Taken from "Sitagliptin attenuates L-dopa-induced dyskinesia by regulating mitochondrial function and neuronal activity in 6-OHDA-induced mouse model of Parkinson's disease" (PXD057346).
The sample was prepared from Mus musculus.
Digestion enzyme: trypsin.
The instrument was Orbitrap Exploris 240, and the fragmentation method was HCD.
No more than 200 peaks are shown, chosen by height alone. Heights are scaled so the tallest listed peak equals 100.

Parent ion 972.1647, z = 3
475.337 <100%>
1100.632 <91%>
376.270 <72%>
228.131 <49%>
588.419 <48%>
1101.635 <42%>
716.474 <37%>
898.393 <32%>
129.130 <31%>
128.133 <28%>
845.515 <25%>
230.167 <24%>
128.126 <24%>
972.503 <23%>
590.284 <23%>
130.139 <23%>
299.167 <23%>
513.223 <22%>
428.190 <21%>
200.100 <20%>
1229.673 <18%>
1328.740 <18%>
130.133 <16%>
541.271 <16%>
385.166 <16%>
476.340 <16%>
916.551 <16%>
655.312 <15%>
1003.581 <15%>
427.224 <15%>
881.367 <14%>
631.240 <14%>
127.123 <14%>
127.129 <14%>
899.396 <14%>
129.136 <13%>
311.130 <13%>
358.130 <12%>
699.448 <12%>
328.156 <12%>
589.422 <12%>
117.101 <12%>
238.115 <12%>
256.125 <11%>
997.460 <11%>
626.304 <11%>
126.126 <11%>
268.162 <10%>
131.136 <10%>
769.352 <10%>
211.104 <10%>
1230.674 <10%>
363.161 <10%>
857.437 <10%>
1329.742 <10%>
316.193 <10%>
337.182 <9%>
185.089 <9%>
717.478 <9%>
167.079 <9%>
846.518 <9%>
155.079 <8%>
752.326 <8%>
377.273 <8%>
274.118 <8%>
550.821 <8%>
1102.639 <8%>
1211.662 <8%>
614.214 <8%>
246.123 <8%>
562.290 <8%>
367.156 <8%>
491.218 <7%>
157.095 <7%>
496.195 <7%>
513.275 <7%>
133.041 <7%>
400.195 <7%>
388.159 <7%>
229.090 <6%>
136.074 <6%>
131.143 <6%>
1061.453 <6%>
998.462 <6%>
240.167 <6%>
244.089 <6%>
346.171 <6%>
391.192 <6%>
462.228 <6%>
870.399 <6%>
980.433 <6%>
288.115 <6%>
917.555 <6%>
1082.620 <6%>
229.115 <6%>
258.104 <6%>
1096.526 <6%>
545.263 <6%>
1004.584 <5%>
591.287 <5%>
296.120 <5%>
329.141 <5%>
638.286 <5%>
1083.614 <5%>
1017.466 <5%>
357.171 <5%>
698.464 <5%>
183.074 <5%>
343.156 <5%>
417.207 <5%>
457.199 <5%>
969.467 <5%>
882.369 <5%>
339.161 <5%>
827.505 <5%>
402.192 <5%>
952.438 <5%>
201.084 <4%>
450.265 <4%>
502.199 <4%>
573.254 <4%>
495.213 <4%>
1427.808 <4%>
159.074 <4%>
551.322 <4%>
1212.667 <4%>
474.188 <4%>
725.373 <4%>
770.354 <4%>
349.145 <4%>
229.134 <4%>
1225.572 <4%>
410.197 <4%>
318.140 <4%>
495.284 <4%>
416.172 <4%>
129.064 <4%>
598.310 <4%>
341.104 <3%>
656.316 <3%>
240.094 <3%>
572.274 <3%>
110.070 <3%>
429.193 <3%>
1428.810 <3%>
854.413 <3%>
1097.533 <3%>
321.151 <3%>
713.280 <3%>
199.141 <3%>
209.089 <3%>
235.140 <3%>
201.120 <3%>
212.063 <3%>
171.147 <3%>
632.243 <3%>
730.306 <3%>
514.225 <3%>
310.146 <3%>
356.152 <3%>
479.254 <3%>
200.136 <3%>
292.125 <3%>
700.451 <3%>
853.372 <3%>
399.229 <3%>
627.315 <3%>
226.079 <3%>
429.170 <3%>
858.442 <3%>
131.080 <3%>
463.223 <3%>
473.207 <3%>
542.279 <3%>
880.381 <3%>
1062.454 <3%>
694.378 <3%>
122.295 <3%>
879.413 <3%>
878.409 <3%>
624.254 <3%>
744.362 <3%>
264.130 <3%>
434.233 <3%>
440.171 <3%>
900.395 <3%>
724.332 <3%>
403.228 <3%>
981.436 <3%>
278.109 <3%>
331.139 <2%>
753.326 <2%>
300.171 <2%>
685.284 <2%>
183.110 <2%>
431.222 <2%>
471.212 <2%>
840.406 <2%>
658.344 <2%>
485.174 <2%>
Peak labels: 376.270 is y1, 475.337 is y2, 588.419 is y3, 716.474 is y4, 845.515 is y5, 916.551 is y6, 1003.581 is y7, 1100.632 is y8, 550.821 is y8^2, 1229.673 is y9, 1328.740 is y10, 1427.808 is y11, 228.131 is b2, 299.167 is b3, 427.224 is b4, 590.284 is b5, 744.362 is b7, 857.437 is b8, 1017.466 is b9, 698.464 is y4-H2O, 699.448 is y4-NH3, 827.505 is y5-H2O, 450.265 is y6-NH3^2, 1082.620 is y8-H2O, 1211.662 is y9-H2O, 211.104 is b2-NH3, 410.197 is b4-NH3, 572.274 is b5-H2O, 573.254 is b5-NH3, 840.406 is b8-NH3, 200.136 is a2, 399.229 is a4, 562.290 is a5, 131.080 is int SA-CO, 155.079 is int PG, 157.095 is int PS-CO, 159.074 is int SA, 167.079 is int PS-H2O, 171.147 is int VV-CO, 183.074 is int AE-H2O, 185.089 is int PS, 199.141 is int VV, 200.100 is int QA, 201.084 is int AE, 201.120 is int EV-CO, 226.079 is int NE-H2O, 229.090 is int NN, 229.115 is int EV, 238.115 is int PSA-H2O, 240.094 is int EQ-H2O, 244.089 is int NE, 246.123 is int IC[Carbamidomethyl]-CO, 256.125 is int PSA, 258.104 is int EQ, 264.130 is int QY-CO, 268.162 is int PGI, 274.118 is int IC[Carbamidomethyl], 288.115 is int SAE, 292.125 is int QY, 311.130 is int AEQ-H2O, 318.140 is int YPG, 328.156 is int QAQ, 329.141 is int AEQ, 331.139 is int GIC[Carbamidomethyl], 343.156 is int NEV, 358.130 is int NNE, 363.161 is int AQY, 385.166 is int EPSA, 388.159 is int C[Carbamidomethyl]IN, 416.172 is int SAEQ, 428.190 is int PGIC[Carbamidomethyl], 431.222 is int YPGI, 457.199 is int NNEV, 471.212 is int INNE, 491.218 is int QAQY, 502.199 is int C[Carbamidomethyl]INN, 513.223 is int PSAEQ, 541.271 is int PGIC[Carbamidomethyl]I, 626.304 is int PSAEQI, 655.312 is int PGIC[Carbamidomethyl]IN, 133.041 is C(cam) immonium, 136.074 is Y immonium, 230.167 is cleaved tag, 126.126 is reporter ion, 127.123 is reporter ion, 127.129 is reporter ion, 128.126 is reporter ion, 128.133 is reporter ion, 129.130 is reporter ion, 129.136 is reporter ion, 130.133 is reporter ion, 130.139 is reporter ion, 131.136 is reporter ion, 131.143 is reporter ion, 229.134 is b2 13C, 300.171 is b3 13C, 377.273 is y1 13C, 429.193 is int PGIC[Carbamidomethyl] 13C, 476.340 is y2 13C, 514.225 is int PSAEQ 13C, 542.279 is int PGIC[Carbamidomethyl]I 13C, 551.322 is y8^2 13C, 589.422 is y3 13C, 591.287 is b5 13C, 656.316 is int PGIC[Carbamidomethyl]IN 13C, 700.451 is y4-NH3 13C, 717.478 is y4 13C, 846.518 is y5 13C, 858.442 is b8 13C, 917.555 is y6 13C, 1004.584 is y7 13C, 1101.635 is y8 13C, 1102.639 is y8 13C2, 1212.667 is y9-H2O 13C, 1230.674 is y9 13C, 1329.742 is y10 13C, 1428.810 is y11 13C
First choice: VQAQYPGIC[Carbamidomethyl]INNEVVEPSAEQIVK[TMT6plex]
Match probability: 99%
Next best: none close
Formula: C125[13C]4H209N32[15N]O41S | Monoisotopic mass: 2913.5109 Da | Precursor error: -13.2 ppm | Intensity explained: 76% | Cleavages seen: 18 of 23 | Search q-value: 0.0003 | Source protein: Histamine N-methyltransferase (Hnmt, Q91VF2)